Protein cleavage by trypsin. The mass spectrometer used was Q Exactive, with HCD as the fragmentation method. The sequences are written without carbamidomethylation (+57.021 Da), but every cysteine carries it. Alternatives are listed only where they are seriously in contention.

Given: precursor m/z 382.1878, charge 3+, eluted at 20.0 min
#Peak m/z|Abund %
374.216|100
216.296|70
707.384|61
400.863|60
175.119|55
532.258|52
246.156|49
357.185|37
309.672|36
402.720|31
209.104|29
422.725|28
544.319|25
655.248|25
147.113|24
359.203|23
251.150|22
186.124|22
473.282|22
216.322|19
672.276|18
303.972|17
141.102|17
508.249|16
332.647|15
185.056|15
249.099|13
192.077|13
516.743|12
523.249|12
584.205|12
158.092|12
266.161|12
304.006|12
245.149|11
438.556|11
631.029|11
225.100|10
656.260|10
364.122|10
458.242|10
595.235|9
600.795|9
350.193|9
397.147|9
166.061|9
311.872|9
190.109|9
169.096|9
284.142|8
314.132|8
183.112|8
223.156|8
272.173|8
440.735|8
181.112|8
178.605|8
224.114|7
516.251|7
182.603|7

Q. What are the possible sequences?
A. DNAHYAVQAR, very strong

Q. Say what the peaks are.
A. 158.092 y1-NH3 | 175.119 y1 | 246.156 y2 | 357.185 y3-NH3 | 374.216 y3 | 422.725 y7++ | 458.242 y8++ | 473.282 y4 | 544.319 y5 | 584.205 b5-NH3 | 655.248 b6-NH3 | 672.276 b6 | 707.384 y6

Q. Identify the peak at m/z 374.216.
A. The peak at m/z 374.216 belongs to y3, i.e. the last 3 residues (QAR), charge 1+.

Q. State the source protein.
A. Nucleolar GTP-binding protein 1 (GTPBP4, A0AAA9T915), residues 568 to 577.

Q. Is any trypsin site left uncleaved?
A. Missed cleavages: none.